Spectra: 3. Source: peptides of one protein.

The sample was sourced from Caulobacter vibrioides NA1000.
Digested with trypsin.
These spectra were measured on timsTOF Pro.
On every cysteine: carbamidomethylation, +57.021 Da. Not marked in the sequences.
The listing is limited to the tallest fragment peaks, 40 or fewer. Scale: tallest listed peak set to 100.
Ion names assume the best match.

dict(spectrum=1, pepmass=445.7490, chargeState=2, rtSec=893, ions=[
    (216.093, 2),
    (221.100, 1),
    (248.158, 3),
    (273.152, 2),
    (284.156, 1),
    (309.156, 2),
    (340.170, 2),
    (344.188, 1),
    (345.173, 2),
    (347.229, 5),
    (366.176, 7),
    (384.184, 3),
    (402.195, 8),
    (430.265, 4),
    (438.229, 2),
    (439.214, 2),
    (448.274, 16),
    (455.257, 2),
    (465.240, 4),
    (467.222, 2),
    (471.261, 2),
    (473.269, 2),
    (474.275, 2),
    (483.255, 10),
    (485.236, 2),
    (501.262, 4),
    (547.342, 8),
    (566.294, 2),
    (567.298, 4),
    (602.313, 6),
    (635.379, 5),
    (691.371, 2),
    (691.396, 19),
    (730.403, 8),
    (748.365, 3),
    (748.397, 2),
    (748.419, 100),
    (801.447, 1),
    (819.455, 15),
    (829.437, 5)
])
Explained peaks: 248.158 -> y2 +TK, 347.229 -> y3 +V, 448.274 -> y4 +T, 547.342 -> y5 +V, 691.396 -> y7 +GS, 748.419 -> y8 +G, 819.455 -> y9 +A, 430.265 -> y4-H2O, 730.403 -> y8-H2O, 801.447 -> y9-H2O, 345.173 -> int GSVT
Match: AAGGSVTVTK
P(correct): 0.99

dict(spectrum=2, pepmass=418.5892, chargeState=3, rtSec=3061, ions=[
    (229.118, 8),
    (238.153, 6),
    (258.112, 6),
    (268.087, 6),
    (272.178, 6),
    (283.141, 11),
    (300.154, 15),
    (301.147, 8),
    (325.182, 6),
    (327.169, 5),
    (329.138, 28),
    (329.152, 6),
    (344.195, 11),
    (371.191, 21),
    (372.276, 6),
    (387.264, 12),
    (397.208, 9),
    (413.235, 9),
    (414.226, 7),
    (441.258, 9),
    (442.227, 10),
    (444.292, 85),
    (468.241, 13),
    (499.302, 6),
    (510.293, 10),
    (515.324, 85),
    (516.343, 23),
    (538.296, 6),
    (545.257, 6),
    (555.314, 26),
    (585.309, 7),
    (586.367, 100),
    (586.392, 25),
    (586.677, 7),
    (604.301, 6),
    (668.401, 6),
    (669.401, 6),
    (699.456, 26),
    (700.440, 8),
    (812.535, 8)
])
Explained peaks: 387.264 -> y3 +VIR, 444.292 -> y4 +G, 515.324 -> y5 +A, 586.367 -> y6 +A, 699.456 -> y7 +I, 812.535 -> y8 +L, 229.118 -> b2 +LD, 300.154 -> b3 +A, 371.191 -> b4 +A, 442.227 -> b5 +A, 555.314 -> b6 +L, 668.401 -> b7 +I
Match: LDAAALIAAGVIR
P(correct): 0.99

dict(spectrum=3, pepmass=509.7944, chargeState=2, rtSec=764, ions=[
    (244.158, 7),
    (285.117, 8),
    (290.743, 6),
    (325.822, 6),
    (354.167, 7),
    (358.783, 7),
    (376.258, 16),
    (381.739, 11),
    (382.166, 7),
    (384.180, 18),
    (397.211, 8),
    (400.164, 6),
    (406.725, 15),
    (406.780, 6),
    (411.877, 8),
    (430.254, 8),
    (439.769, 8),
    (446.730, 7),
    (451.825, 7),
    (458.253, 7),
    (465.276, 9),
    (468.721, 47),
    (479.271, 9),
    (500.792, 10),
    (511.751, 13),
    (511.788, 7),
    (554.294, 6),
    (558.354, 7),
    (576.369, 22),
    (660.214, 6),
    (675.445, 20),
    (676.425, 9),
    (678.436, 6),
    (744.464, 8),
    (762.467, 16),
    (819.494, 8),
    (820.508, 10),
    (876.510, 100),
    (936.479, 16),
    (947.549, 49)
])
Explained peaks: 376.258 -> y3 +TKK, 576.369 -> y5 +TV, 675.445 -> y6 +V, 762.467 -> y7 +S, 381.739 -> y7 2+, 819.494 -> y8 +G, 876.510 -> y9 +G, 947.549 -> y10 +A, 558.354 -> y5-H2O, 744.464 -> y7-H2O, 430.254 -> y9-NH3 2+, 465.276 -> y10-H2O 2+, 500.792 -> prec-H2O 2+
Match: AAGGSVTVTKK
P(correct): 0.99

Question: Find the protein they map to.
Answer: Large ribosomal subunit protein uL15 (rplO, B8H4F3).

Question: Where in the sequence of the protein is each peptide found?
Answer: LDAAALIAAGVIR (97-109), AAGGSVTVTK (144-153), AAGGSVTVTKK (144-154).

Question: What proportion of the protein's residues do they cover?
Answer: Residues covered: 24; residues in the protein: 161; coverage: 15%.